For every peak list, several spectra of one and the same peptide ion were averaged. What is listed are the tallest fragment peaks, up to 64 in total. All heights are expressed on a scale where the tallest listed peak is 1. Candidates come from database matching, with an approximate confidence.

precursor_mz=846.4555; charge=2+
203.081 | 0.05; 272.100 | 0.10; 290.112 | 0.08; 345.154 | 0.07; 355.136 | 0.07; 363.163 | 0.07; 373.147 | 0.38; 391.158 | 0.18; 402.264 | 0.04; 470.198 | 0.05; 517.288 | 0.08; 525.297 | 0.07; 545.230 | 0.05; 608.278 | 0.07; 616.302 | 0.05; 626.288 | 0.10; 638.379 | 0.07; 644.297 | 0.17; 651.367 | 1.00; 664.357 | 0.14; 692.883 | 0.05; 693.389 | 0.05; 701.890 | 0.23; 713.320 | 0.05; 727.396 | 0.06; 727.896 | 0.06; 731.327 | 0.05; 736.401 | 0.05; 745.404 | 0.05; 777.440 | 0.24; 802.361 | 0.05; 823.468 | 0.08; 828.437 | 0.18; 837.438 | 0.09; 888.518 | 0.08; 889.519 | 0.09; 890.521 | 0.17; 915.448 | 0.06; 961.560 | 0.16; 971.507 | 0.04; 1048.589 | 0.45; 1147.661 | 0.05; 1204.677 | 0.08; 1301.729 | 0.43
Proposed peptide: MASTPGVSAILFDALAK
Conf.: high
Modifications: none
Formula: C76H126N18O23S
Cleavages seen: 12 of 16
Protein's organism: Zea mays
Residues the ladder does not order: M1-A2, A14-K17
Fragment matches: y4 402.264 | y5 +D 517.288 | y6 +F 664.357 | y7 +L 777.440 | y8 +I 890.521 | y9 +A 961.560 | y10 +S 1048.589 | y11 +V 1147.661 | y12 +G 1204.677 | y13 +P 1301.729 | y13²⁺ 651.367 | y14²⁺ +T 701.890 | y15²⁺ +S 745.404 | b2 +MA 203.081 | b3 +S 290.112 | b4 +T 391.158 | b6 +PG 545.230 | b7 +V 644.297 | b8 +S 731.327 | b9 +A 802.361 | b10 +I 915.448 | y14-H2O²⁺ 692.883 | y15-H2O²⁺ 736.401 | b3-H2O 272.100 | b4-H2O 373.147 | b5-H2O 470.198 | b7-H2O 626.288 | b8-H2O 713.320 | a4 363.163 | a7 616.302 | p-H2O²⁺ 837.438 | internal PGVSAI 525.297 | y14-H2O²⁺ 13C 693.389

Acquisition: Species of origin: Zea mays. These are CID spectra.